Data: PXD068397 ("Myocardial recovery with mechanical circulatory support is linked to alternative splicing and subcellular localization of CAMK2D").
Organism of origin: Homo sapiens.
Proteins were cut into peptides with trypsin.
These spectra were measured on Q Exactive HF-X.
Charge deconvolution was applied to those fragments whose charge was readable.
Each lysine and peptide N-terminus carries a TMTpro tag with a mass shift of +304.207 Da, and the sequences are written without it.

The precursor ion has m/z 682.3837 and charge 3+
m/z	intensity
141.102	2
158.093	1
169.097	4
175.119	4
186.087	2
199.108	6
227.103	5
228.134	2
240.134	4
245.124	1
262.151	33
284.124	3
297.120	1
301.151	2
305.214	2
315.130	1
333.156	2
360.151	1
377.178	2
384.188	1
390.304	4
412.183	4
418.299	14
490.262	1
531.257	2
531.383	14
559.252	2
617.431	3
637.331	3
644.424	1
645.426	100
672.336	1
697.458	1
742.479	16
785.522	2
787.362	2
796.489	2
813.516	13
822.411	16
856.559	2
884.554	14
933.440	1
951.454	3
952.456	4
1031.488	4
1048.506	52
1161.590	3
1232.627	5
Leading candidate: ILNPAAIPEGQFIDSR
Match confidence: near certain, 99%
Molecular formula: C86[13C]7H150N22[15N]2O27; Theoretical neutral mass: 2044.1278 Da; Precursor mass error: +0.7 ppm; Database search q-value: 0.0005; Measured neutral mass: 2044.129 Da; Order taken from the database: G10-Q11
Peak assignments: internal PA-CO (141.102); y1-NH3+ (158.093); internal PA (169.097); y1+ (175.119); internal GQ (186.087); internal PE-CO (199.108); internal PE (227.103); internal LN (228.134); internal PAA (240.134); y2-NH3+ (245.124); y2+ (262.151); internal PEG (284.124); internal EGQ-H2O (297.120); tag ion (305.214); internal EGQ (315.130); internal GQF (333.156); y3-NH3+ (360.151); y3+ (377.178); a1+ (390.304); internal PEGQ (412.183); b1+ (418.299); y4+ (490.262); b2+ (531.383); internal PEGQF (559.252); a3+ (617.431); y5+ (637.331); b3+ (645.426); internal PEGQFI (672.336); b4+ (742.479); a5+ (785.522); b5-NH3+ (796.489); b5+ (813.516); y7+ (822.411); a6+ (856.559); b6+ (884.554); y8-H2O+ (933.440); y8+ (951.454); y9-NH3+ (1031.488); y9+ (1048.506); y10+ (1161.590); y11+ (1232.627)